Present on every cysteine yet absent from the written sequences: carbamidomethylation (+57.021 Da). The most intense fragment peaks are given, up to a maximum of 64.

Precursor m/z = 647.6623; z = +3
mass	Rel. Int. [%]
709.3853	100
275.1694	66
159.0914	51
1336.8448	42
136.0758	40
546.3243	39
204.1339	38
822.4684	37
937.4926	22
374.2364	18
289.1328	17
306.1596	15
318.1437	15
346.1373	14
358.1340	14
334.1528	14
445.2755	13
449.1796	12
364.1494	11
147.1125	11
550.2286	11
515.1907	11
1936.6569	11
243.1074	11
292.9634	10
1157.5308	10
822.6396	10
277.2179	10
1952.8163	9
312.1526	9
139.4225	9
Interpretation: WFDTIVNQDIYTAVAGK (99%)
Modifications: none | Chemical formula: C90H133N21O27 | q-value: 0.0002 | From protein: Elongation factor 1-gamma (BJF96_g5925, A0A2J8CL00) | Organism: Verticillium dahliae
Marked peaks: 147.1125 -> y1; 204.1339 -> y2; 275.1694 -> y3; 374.2364 -> y4; 445.2755 -> y5; 546.3243 -> y6; 709.3853 -> y7; 822.4684 -> y8; 937.4926 -> y9; 334.1528 -> b2; 449.1796 -> b3; 550.2286 -> b4; 306.1596 -> a2; 243.1074 -> NQ internal; 346.1373 -> FDT-H2O internal; 358.1340 -> NQD internal; 364.1494 -> FDT internal; 136.0758 -> immonium Y; 159.0914 -> immonium W

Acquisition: Sample organism: Verticillium dahliae JR2. Mycelium grown 72 h in potato dextrose medium; lysate GFP-Trap pull-down, glycine elution, chloroform-methanol precipitation, RapiGest, trypsin digestion, StageTip cleanup; nanoLC on PepMap C18 50 cm column, Q Exactive HF, HCD, label-free quantification. Experimental condition: strain: JR2; material: mycelium; medium: potato dextrose medium; time: 72 h growth; extract: GFP-Trap affinity pull-down. Enzyme: trypsin. Measured on Q Exactive HF. Processing: isotope clusters collapsed and converted to charge 1; other peaks left as measured.